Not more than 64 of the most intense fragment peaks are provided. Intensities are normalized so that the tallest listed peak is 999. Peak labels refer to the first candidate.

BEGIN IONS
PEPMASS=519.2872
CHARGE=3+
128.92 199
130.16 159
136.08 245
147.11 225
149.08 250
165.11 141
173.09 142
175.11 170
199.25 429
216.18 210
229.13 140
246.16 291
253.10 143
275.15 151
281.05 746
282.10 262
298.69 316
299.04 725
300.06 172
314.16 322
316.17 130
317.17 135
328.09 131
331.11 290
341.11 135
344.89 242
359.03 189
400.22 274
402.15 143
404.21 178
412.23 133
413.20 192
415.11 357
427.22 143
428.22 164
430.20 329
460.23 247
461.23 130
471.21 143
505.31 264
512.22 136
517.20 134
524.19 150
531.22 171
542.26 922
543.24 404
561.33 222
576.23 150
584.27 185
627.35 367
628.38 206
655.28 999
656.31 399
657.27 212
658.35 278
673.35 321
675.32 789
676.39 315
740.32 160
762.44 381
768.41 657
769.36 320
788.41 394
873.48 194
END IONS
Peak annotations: y1 at 147.11, y2 at 246.16, y3^2 at 173.09, y4 at 460.23, y5 at 561.33, y6 at 675.32, y7 at 788.41, b4 at 427.22, b5 at 542.26, b6 at 655.28, b7 at 768.41, y2-17 at 229.13, y6-17 at 658.35, b5-18 at 524.19, b5 iso1 at 543.24, b6 iso1 at 656.31, y6 iso1 at 676.39, b7 iso1 at 769.36
Peptide matches:
- AAFHDILINTDVVK, probability 99%
Modifications: none; Molecular formula: C71H114N18O21; Calculated monoisotopic mass: 1554.8406 Da; Precursor mass error: -0.5 ppm; Explained intensity: 39%; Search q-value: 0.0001; Source protein: Twitching motility protein (Tery_4672, Q10VT4); Location: 354-367; Organism: Trichodesmium erythraeum

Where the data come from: The sample under study is from Trichodesmium erythraeum IMS101. Sample details: strain: IMS101. Proteolysis was carried out with trypsin. Acquired on Orbitrap Fusion. Fragment tolerance: 0.5 m/z.